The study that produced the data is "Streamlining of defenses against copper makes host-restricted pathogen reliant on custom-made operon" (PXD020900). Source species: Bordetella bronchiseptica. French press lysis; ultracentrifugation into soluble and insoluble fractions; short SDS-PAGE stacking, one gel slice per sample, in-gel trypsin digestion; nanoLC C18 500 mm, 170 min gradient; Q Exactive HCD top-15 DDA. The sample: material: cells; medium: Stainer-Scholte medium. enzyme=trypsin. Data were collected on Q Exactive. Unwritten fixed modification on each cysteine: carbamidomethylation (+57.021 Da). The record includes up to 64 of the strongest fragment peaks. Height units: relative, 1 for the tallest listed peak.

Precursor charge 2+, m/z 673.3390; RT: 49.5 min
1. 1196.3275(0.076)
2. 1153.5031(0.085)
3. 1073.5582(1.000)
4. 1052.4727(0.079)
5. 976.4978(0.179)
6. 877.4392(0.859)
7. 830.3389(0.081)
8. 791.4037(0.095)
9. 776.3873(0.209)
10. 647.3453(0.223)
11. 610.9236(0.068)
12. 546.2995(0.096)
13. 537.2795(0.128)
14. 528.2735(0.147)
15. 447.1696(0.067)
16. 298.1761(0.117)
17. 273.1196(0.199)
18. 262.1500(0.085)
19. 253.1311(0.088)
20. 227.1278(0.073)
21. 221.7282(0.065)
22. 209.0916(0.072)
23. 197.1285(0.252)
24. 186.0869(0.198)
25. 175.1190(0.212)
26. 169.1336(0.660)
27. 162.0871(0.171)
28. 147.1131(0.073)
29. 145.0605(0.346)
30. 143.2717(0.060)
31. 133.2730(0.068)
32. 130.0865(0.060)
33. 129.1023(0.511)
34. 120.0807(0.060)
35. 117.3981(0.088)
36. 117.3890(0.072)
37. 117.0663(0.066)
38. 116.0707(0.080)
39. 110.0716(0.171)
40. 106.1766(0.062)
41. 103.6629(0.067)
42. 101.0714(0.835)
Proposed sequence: SGQPVTETQGVSR
Estimated probability: 99%
Modifications: none | Elemental formula: C54H92N18O22 | Matched intensity: 71%
Annotation:
  175.1190 y1
  262.1500 y2
  546.2995 y5
  647.3453 y6
  776.3873 y7
  877.4392 y8
  976.4978 y9
  1073.5582 y10
  537.2795 y10^2
  145.0605 b2
  273.1196 b3
  528.2735 y10-18^2
  117.0663 a2
  169.1336 internal PV-28
  186.0869 internal GQ
  197.1285 internal PV
  298.1761 internal PVT
  101.0714 imm(Q)